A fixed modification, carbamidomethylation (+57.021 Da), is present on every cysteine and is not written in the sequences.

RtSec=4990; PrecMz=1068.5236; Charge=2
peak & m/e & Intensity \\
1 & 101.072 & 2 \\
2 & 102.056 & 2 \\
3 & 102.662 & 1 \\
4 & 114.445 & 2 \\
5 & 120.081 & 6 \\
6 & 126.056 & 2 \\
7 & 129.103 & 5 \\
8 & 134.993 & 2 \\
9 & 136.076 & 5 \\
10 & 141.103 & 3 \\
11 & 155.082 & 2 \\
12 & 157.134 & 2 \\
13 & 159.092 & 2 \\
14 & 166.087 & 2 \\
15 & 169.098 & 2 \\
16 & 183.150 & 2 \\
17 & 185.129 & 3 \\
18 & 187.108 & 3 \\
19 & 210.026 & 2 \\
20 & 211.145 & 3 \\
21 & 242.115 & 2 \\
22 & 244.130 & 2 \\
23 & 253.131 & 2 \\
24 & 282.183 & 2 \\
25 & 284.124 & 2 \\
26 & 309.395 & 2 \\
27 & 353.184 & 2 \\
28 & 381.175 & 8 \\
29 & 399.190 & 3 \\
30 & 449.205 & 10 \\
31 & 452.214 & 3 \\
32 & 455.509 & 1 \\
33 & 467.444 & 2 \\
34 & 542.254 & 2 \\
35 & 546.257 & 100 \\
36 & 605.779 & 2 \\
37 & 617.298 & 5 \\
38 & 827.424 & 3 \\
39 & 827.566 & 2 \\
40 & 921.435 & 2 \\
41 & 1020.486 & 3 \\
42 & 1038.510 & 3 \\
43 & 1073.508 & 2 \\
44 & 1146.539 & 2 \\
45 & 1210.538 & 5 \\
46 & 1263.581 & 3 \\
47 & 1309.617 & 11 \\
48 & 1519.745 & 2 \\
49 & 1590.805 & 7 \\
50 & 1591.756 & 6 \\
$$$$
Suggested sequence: HVHESFSTIGDVPLAPPGEF (0.90)
Modifications: none
Chemical formula: C98H142N24O30
Precursor error: +0.1 ppm
Matched intensity: 76%
Bonds covered: 7 of 19
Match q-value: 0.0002
From protein: PsbP C-terminal domain-containing protein (MARPO_0075s0034, A0A2R6WM34)
Species: Marchantia polymorpha
Order taken from the database: H1-I9, G10-D11, P13-L14, P17-E19
Annotated peaks:
y1	166.087
y4	449.205
y5	546.257
y6	617.298
y8	827.424
b9	1038.510
b11	1210.538
b11^2	605.779
b12	1309.617
b14	1519.745
b15	1590.805
b9-H2O	1020.486
int. AP-CO	141.103
int. PG	155.082
int. LA-CO	157.134
int. AP	169.098
int. PL-CO	183.150
int. LA	185.129
int. PL	211.145
int. PLA	282.183
int. PGE	284.124
int. PPGE	381.175
immonium E	102.056
immonium F	120.081

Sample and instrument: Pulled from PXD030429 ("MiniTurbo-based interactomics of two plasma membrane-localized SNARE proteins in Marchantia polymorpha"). Material from Marchantia polymorpha was analysed. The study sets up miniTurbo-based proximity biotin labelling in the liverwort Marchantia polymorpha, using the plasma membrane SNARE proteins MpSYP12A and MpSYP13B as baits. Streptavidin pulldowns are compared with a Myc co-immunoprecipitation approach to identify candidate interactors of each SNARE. Streptavidin or Myc-Trap pulldown, on-bead trypsin digestion, stage-tip desalting; nanoLC C18 (EASY-nLC) coupled to Q Exactive (Plus), DDA Top10/Top15 HCD. Protease used: trypsin. The instrument in this experiment was Q Exactive; ions were fragmented by HCD.